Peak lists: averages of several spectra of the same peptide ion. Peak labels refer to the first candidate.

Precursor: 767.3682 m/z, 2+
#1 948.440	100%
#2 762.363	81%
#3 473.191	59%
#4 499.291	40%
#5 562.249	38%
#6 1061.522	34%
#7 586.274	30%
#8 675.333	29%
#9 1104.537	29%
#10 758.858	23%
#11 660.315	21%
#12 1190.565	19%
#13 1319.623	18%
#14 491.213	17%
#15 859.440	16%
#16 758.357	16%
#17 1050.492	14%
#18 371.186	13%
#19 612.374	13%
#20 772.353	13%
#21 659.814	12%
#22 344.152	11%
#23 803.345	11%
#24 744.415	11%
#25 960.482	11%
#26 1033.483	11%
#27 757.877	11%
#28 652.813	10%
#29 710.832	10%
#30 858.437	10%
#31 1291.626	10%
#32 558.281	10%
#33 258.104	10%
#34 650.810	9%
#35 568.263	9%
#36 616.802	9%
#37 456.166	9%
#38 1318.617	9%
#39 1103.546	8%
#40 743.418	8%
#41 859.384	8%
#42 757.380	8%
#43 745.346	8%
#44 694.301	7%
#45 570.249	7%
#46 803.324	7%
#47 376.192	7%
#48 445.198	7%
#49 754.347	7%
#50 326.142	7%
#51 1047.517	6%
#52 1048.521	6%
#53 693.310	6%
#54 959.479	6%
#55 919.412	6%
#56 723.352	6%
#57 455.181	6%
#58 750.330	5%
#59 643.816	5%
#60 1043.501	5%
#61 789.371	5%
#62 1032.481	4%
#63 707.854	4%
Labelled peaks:
internal-QE	258.104
b3-H2O	326.142
b3	344.152
internal-QEI	371.186
y3	376.192
a4	445.198
b4-H2O	455.181
b4-NH3	456.166
b4	473.191
y4	491.213
a5	558.281
y5	562.249
b5-H2O	568.263
b5	586.274
y11-H2O²⁺	650.810
y11²⁺	659.814
y6	675.333
b6-H2O	754.347
precursor-H2O²⁺	758.357
precursor-H2O²⁺ isotope	758.858
y7	762.363
b6	772.353
b7	859.384
y8	948.440
b9	1043.501
y9	1061.522
y10	1190.565
y11	1318.617
Potential peptides: {"NTQEIWSLADNSR": 0.99}
Monoisotopic mass: 1532.7219 Da
Matched intensity: 62%
Backbone bonds with an ion: 9 of 12

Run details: Organism of origin: Zea mays. The technique used to fragment the peptides was CID.